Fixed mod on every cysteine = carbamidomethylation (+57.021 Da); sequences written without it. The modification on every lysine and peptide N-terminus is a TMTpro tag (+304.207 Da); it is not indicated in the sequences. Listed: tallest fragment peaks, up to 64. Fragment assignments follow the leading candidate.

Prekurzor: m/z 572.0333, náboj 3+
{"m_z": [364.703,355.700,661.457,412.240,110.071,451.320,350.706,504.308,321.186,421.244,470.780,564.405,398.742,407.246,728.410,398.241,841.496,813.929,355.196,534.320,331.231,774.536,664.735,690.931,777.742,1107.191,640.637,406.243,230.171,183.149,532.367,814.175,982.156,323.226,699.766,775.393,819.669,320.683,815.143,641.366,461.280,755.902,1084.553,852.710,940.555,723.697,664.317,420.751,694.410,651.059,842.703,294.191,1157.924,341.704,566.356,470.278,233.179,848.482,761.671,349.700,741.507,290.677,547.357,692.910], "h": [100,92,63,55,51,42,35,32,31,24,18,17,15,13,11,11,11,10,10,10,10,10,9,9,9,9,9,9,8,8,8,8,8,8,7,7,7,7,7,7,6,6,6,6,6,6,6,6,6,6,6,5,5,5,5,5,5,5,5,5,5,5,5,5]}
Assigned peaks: {"y_1": 451.320, "y_2": 564.405, "y_3": 661.457, "y_3^2": 331.231, "y_4": 774.536, "b_2": 504.308, "b_3": 641.366, "b_3^2": 321.186, "b_4": 728.410, "b_4^2": 364.703, "b_5": 841.496, "b_5^2": 421.244, "b_6": 940.555, "b_6^2": 470.780, "b_4-18^2": 355.700, "b_5-18^2": 412.240, "parent-17^3": 566.356, "immonium H": 110.071}
Leading candidate: AQHSIVLPLK (prob. 99%)
Modified residues: only the fixed ones; Molecular formula: C67[13C]14H138N16[15N]4O19; Theoretical neutral mass: 1713.0798 Da; Precursor mass error: -1.0 ppm; Matched intensity: 62%; Backbone bonds with an ion: 8 of 9; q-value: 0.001; Protein: Protein transport protein Sec31A (SEC31A, O94979); Organism: Homo sapiens; Neutral mass: 1713.078 Da; Specificity: one end was not made by the enzyme

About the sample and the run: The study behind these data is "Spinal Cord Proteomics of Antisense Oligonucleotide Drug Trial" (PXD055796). Organism(s): Homo sapiens. Sample conditions: run type: fraction series; material: spinal cord tissue; extract: high-pH reversed-phase peptide fraction; fraction: 28. Cleaved with trypsin. The fragmentation method was HCD, and the measurements were made on Orbitrap Astral.